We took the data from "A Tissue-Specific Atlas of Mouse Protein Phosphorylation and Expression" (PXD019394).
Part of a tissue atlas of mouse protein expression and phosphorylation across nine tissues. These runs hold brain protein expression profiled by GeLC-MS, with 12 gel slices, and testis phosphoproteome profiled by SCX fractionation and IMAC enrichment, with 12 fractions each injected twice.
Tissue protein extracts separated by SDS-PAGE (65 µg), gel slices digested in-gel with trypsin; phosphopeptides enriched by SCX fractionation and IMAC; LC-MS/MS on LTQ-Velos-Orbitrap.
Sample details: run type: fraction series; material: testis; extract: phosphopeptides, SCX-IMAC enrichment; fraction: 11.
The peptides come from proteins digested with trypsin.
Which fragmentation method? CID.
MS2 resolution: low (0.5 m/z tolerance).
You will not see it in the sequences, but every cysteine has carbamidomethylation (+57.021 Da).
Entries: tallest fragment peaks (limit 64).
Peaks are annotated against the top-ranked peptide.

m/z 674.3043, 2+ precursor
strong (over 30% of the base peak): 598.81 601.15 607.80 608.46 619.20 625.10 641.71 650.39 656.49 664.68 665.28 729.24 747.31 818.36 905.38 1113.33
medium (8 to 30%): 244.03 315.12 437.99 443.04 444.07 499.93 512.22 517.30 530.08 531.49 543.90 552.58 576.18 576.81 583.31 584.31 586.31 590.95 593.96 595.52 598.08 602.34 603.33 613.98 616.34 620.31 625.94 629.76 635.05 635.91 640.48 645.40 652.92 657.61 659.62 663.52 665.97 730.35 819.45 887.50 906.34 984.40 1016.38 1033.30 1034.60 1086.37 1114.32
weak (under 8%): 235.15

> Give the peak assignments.
ion	m/z
y2 +TD	235.15
y6	619.20
y7 +K	747.31
y8 +A	818.36
y9 +S	905.38
y10 +Q	1033.30
y10++	517.30
b3 +DGA	244.03
b4 +A	315.12
b5 +Q	443.04
b6 +S	530.08
b7 +A	601.15
b8 +K	729.24
b11 +PAS	984.40
b12 +E	1113.33
y10-NH3	1016.38
b6-H2O	512.22
b13++ or y13-H2O++	607.80
parent-H2O++	665.28
b7 13C	602.34
y6 13C	620.31
b8 13C	730.35
y8 13C	819.45
y9 13C	906.34
b12 13C	1114.32

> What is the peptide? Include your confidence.
- DGAAQSAKPASETD: 99%

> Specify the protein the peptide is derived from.
E3 ubiquitin-protein ligase RNF114 (Rnf114, Q9ET26), residues 10 to 23.

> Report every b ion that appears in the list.
b3, b4, b5, b6, b7, b8, b11 and b12.